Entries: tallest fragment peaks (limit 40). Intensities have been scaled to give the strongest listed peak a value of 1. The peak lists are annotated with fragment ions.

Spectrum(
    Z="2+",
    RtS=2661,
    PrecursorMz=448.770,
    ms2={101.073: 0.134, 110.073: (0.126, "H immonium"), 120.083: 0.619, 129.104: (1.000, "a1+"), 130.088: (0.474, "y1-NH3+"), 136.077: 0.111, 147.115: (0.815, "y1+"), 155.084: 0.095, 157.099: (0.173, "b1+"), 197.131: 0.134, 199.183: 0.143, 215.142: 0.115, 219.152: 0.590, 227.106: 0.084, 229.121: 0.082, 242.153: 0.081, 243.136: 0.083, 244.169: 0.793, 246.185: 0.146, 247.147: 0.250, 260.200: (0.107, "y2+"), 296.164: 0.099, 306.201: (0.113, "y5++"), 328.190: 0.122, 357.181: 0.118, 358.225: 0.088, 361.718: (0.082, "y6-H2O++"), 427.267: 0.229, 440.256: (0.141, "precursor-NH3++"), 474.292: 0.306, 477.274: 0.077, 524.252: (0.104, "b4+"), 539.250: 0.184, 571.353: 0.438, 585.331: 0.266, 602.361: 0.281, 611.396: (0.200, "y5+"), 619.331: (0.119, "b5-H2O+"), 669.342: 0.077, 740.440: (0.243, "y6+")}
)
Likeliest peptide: (+43.01)-IEHTIIK, probability 85%; another sequence or form, probability 15%
PTMs: carbamylation on the N-terminus
Theoretical neutral mass: 895.5127 Da
Cleavages seen: 5 of 6
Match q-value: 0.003
Precursor neutral mass: 895.525 Da
Residues the ladder does not order: H3-T4

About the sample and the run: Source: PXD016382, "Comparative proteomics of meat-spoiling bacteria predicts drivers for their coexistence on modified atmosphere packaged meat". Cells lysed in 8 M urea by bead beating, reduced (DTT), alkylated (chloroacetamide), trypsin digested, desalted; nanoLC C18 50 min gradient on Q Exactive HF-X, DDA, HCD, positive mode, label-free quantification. Conditions of this sample: material: bacterial cells; medium: meat simulation medium; time: exponential growth phase. The proteins underwent trypsin digestion. Spectra were acquired by HCD fragmentation; the instrument was Q Exactive HF-X.